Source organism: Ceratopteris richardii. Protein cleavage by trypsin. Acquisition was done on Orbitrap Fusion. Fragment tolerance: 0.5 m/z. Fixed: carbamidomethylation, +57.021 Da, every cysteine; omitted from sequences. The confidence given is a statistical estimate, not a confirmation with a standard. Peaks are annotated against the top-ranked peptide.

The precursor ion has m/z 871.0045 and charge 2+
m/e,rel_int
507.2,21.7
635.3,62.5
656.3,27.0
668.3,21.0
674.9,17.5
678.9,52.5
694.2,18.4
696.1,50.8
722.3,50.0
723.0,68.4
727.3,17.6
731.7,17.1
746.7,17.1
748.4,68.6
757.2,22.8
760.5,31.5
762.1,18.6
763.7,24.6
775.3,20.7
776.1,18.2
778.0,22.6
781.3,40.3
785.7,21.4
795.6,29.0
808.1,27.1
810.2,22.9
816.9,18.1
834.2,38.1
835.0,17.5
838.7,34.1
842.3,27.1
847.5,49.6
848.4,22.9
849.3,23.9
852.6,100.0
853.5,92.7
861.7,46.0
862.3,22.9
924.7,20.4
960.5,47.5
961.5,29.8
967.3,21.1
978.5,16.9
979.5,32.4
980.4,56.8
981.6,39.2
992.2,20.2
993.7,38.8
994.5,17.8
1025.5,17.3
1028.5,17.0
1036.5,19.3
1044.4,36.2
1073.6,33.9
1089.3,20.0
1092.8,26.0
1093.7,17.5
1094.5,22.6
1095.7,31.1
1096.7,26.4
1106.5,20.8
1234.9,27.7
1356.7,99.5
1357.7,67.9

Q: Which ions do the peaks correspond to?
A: y_4+ = 507.2, y_5+ = 635.3, b_7+ = 668.3, y_12++ = 678.9, y_13++ = 722.3, y_6+ = 748.4, b_8+ = 781.3, y_7+ = 847.5, y_7+ M+1 = 848.4, prec-H2O++ = 861.7, y_8+ = 960.5, y_8+ M+1 = 961.5, b_10+ = 993.7, b_10+ M+1 = 994.5, y_9+ = 1073.6, b_11+ = 1106.5, y_12+ = 1356.7, y_12+ M+1 = 1357.7

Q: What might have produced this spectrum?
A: {"LLASPGEIIVLQQGFR": 0.99}